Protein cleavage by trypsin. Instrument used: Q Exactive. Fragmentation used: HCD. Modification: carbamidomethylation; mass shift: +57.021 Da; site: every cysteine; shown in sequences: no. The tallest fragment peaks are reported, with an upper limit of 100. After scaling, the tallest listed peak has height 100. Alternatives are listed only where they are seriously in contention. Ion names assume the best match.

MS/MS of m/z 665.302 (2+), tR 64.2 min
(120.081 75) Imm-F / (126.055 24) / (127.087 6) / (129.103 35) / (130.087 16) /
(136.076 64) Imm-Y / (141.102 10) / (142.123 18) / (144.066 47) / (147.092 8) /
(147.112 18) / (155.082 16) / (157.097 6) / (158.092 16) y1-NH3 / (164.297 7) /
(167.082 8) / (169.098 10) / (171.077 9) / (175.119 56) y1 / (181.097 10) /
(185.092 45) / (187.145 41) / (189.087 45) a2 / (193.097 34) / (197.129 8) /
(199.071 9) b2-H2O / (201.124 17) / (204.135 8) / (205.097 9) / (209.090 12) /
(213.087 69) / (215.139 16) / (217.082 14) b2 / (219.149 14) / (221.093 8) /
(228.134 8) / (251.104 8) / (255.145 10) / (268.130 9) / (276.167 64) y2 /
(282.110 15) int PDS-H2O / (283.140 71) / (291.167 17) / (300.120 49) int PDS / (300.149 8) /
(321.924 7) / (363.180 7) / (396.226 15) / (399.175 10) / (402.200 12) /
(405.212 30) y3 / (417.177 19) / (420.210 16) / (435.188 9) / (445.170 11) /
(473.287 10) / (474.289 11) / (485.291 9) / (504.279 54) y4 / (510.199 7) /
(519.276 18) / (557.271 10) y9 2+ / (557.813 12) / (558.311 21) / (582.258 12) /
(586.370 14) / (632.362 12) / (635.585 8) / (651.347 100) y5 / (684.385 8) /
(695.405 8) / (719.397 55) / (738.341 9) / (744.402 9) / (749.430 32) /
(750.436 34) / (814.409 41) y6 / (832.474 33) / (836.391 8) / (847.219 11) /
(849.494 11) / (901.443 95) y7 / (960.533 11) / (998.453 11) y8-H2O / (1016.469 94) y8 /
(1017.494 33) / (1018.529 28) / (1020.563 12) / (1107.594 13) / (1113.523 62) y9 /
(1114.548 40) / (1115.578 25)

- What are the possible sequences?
  DTPDSYFVETR - 99%

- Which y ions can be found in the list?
  y1, y2, y3, y4, y5, y6, y7, y8 and y9.